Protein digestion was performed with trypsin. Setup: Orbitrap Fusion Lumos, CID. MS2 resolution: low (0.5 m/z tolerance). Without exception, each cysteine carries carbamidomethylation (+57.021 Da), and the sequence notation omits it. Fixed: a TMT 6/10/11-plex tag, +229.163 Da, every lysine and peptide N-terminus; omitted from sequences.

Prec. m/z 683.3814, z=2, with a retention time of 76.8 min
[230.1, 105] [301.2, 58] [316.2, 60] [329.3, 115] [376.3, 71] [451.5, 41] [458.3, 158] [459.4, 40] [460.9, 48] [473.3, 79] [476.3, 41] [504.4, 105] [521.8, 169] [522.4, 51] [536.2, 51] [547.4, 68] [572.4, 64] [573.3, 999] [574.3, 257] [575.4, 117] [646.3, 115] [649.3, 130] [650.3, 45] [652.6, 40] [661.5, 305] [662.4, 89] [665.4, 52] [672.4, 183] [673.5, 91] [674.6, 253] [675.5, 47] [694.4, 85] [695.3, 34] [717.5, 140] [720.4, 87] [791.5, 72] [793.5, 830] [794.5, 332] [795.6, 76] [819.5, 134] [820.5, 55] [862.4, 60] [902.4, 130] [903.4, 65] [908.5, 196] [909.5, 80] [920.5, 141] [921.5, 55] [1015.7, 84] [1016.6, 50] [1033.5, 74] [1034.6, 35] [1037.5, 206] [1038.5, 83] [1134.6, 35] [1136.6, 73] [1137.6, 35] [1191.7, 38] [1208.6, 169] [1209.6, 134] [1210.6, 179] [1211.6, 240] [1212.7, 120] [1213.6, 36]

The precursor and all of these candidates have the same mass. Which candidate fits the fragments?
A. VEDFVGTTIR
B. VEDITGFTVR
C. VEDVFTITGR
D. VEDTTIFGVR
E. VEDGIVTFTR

Select C (VEDVFTITGR).

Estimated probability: 99%
Fragment assignments:
573.3	b3
793.5	y7
794.5	y7 M+1
574.3	b3 M+1
674.6	p-H2O(2+)
1037.5	y9
908.5	y8
672.4	b4
458.3	b2
920.5	b6
819.5	b5
902.4	b6-H2O
329.3	b1
673.5	b4 M+1
694.4	y6
1015.7	b7-H2O
1038.5	y9 M+1
909.5	y8 M+1
1033.5	b7
791.5	a5
547.4	y5
903.4	b6-H2O M+1
316.2	y3-NH3
301.2	a1
921.5	b6 M+1
820.5	b5 M+1
1016.6	b7-H2O M+1
459.4	b2 M+1
1191.7	b9
1034.6	b7 M+1
1134.6	b8
695.3	y6 M+1